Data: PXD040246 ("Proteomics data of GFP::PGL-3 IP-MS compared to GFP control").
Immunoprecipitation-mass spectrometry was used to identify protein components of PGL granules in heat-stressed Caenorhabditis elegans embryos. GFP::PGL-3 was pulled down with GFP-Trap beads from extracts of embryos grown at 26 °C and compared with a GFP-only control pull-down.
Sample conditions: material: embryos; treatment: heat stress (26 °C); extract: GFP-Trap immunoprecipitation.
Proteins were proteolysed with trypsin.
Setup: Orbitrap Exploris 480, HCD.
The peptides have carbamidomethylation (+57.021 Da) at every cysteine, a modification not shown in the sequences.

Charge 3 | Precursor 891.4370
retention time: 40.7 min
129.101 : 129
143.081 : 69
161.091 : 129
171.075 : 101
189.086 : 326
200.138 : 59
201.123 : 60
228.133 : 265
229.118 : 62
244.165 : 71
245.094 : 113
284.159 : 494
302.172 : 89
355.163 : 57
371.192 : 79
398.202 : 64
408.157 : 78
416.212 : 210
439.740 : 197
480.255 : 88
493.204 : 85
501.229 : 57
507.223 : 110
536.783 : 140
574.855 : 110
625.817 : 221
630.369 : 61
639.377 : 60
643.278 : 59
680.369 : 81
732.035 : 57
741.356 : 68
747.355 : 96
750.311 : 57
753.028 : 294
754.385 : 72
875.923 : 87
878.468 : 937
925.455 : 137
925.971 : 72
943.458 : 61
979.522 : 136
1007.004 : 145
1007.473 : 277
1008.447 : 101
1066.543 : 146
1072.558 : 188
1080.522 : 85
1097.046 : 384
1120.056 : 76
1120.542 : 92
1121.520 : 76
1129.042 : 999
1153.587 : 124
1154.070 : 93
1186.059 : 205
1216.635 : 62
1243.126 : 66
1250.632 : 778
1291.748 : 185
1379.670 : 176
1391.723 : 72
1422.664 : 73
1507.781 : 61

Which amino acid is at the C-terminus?
It is arginine (R).

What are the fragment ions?
161.091  a2
171.075  b2-H2O
189.086  b2
200.138  internal LN-CO
201.123  internal SL
228.133  internal LN
245.094  internal PM(ox)
284.159  b3-H2O
302.172  b3
398.202  b4-H2O
408.157  internal PM(ox)Y
416.212  b4
439.740  y8^2
480.255  y4
501.229  internal NEKE
507.223  internal PM(ox)YV
625.817  y12^2
643.278  b6-NH3
680.369  y6
750.311  internal PM(ox)YVNE
754.385  y14^2
875.923  y16^2
878.468  y8
925.455  y17^2
979.522  y9
1007.004  y18^2
1066.543  y10
1080.522  y19^2
1097.046  y20-CH4SO^2
1120.056  y20-H2O^2
1120.542  y20-NH3^2
1129.042  y20^2
1153.587  y11
1186.059  y21^2
1250.632  y12
1379.670  y13
1422.664  b12
1507.781  y14

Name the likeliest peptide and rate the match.
STLNPM(ox)YVNEKEPSSTPTSLFGTR - near certain, 99%

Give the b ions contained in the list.
b2, b3, b4 and b12.

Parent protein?
Probable ubiquitin carboxyl-terminal hydrolase K02C4.3 (K02C4.3, Q09931), residues 343 to 366 (other genes whose proteins hold it: 1).

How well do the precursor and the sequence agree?
We calculate m/z 891.4339, so the error is +3.4 ppm.